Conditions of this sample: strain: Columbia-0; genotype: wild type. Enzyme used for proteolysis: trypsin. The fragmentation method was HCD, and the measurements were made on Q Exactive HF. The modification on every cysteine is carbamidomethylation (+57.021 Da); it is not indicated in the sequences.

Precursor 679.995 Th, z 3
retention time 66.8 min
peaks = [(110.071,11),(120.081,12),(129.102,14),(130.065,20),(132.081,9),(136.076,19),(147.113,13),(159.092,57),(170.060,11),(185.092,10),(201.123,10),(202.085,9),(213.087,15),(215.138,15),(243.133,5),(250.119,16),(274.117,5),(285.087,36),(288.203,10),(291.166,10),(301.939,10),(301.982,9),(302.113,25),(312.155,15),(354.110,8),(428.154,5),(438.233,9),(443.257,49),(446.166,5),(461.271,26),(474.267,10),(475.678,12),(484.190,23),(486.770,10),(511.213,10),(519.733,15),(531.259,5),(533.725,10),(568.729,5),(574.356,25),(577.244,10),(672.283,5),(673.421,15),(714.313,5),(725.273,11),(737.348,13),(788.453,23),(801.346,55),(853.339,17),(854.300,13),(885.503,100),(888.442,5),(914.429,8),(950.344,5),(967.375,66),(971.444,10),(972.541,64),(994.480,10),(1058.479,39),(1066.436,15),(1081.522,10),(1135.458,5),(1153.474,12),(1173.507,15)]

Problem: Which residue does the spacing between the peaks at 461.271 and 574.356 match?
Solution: gap=113.085; residue=leucine or isoleucine (L/I); residue mass=113.084

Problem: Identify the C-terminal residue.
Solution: K, that is, lysine.

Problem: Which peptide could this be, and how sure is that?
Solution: {"IDDHEDQNVSPDVISNLK": "confident, 99%"}

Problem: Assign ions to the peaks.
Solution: Imm-H 110.071, y1-H2O 129.102, y1 147.113, SP internal 185.092, a2 201.123, PD internal 213.087, PDV internal 312.155, y8²⁺ 443.257, y4 461.271, b8-NH3²⁺ 475.678, b8²⁺ 484.190, y9²⁺ 486.770, b9²⁺ 533.725, b10-NH3²⁺ 568.729, y5 574.356, b10²⁺ 577.244, y6 673.421, b6 725.273, y7 788.453, b7 853.339, y8 885.503, b8-NH3 950.344, b8 967.375, y9 972.541, b9 1066.436, b10-H2O 1135.458, b10 1153.474